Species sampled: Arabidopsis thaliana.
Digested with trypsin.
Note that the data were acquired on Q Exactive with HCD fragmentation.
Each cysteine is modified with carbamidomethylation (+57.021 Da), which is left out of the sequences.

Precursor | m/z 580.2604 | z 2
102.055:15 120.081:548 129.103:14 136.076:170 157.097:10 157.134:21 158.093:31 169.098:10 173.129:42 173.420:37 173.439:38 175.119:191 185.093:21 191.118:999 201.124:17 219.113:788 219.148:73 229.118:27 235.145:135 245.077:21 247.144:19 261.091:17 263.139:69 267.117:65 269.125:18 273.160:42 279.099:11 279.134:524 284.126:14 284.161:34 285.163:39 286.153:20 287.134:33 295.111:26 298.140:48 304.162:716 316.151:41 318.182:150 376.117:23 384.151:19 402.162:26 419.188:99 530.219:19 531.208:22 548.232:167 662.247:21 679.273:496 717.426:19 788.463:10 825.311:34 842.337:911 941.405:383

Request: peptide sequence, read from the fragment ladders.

The precursor is at m/z 580.2604, its charge is 2+, and its neutral mass is 1158.506 Da.

y ions in order from the C-terminus, measured from water plus a proton (19.018):
y1 175.119: +156.101 = R
y2 304.162: +129.043 = E
y3 419.188: +115.026 = D
y4 548.232: +129.044 = E
y5 679.273: +131.041 = M
y6 842.337: +163.064 = Y
y7 941.405: +99.068 = V
Mass difference, last y ion to MH+: 218.11 = a mass that would fit A + F

We read the b series from the N-terminus, starting from a proton (1.007):
b2 219.113: +218.106 = a mass that would fit A + F
b3 318.182: +99.069 = V

Reading, N- to C-terminus: <218.106>VYMEDER (unresolved stretches are given as masses).

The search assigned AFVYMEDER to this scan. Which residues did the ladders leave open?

218.106 = AF (calculated 218.106)
The whole peptide comes to 1158.502 Da, against 1158.506 measured.

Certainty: 0.99
Ion assignments:
m/z 102.055: immonium E
m/z 120.081: immonium F
m/z 136.076: immonium Y
m/z 158.093: y1-NH3
m/z 175.119: y1
m/z 191.118: a2
m/z 219.113: b2
m/z 219.148: internal FV-CO
m/z 235.145: internal VY-CO
m/z 245.077: internal ED
m/z 247.144: internal FV
m/z 261.091: internal ME
m/z 263.139: internal VY
m/z 267.117: internal YM-CO
m/z 286.153: y2-H2O
m/z 287.134: y2-NH3
m/z 295.111: internal YM
m/z 304.162: y2
m/z 318.182: b3
m/z 376.117: internal MED
m/z 402.162: y3-NH3
m/z 419.188: y3
m/z 530.219: y4-H2O
m/z 531.208: y4-NH3
m/z 548.232: y4
m/z 662.247: y5-NH3
m/z 679.273: y5
m/z 825.311: y6-NH3
m/z 842.337: y6
m/z 941.405: y7